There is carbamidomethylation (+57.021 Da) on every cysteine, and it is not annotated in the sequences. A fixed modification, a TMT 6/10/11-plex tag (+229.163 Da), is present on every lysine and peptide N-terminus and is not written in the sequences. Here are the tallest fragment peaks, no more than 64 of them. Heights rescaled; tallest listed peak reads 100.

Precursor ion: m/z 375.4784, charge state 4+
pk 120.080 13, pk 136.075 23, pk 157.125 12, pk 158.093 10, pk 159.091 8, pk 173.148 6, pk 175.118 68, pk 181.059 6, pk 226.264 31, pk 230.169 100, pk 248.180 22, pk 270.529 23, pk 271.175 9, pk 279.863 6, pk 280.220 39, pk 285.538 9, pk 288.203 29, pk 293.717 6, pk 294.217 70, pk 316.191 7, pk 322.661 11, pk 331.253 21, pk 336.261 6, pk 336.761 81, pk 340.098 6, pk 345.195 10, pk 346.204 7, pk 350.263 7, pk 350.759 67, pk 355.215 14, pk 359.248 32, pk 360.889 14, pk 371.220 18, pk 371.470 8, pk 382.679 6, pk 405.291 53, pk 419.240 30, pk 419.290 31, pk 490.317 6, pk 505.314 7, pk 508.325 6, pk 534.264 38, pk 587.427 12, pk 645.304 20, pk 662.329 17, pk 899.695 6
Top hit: KIHQDMIR
Confidence in the match: very high
Theoretical neutral mass: 1497.8855 Da | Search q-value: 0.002 | Residues whose order the peaks leave open: none
Annotation:
- 158.093: y1-NH3
- 175.118: y1
- 230.169: cleaved tag
- 271.175: y2-NH3
- 279.863: b3+++
- 288.203: y2
- 294.217: b1++
- 322.661: y5-H2O++
- 350.759: b2++
- 360.889: b5+++
- 371.220: precursor-NH3++++
- 371.470: precursor-NH3++++ iso1
- 419.240: y3
- 419.290: b3++
- 534.264: y4
- 587.427: b1
- 645.304: y5-NH3
- 662.329: y5

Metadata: Taxonomy: Homo sapiens. The sample: strain: SaOS-2; material: osteosarcoma cells; tmt mix: MST4 overexpression and empty vector control, three replicates each. Proteins were cut into peptides with trypsin. Instrument and fragmentation method: Orbitrap Fusion, HCD.